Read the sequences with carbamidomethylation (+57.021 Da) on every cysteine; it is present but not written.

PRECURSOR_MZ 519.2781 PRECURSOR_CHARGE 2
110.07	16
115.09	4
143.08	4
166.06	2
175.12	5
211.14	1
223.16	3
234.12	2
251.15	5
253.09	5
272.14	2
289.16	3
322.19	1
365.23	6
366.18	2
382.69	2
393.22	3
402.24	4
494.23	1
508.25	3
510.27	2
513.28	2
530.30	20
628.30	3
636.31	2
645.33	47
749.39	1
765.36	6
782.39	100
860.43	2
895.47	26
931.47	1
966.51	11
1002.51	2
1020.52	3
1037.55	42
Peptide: AALHDQLNR
Confidence in the match: very strong
Competing matches: nothing close
Modifications: none | Precursor mass error: +0.2 ppm | Share of listed intensity explained: 96% | Cleavages seen: 8 of 8 | Observed mass: 1036.542 Da
Fragment assignments:
y1 175.12
y2 289.16
y3 402.24
y4 530.30
y5 645.33
y6 782.39
y7 895.47
y8 966.51
b2 143.08
b4 393.22
b5 508.25
b6 636.31
b7 749.39
y2-NH3 272.14
y4-NH3 513.28
y5-NH3 628.30
y6-NH3 765.36
y6-H2O^2+ 382.69
a2 115.09
a4 365.23
precursor-H2O^2+ 510.27
precursor 1037.55
int LH-CO 223.16
int LH 251.15
int HD 253.09
int ALH 322.19
int LHD 366.18
int LHDQ 494.23
imm(H) 110.07

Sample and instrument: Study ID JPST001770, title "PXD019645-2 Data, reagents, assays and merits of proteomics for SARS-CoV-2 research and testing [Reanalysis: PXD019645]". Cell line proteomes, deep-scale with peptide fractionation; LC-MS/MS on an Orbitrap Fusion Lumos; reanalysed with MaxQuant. The sample was digested using trypsin. Which instrument? Orbitrap Fusion Lumos.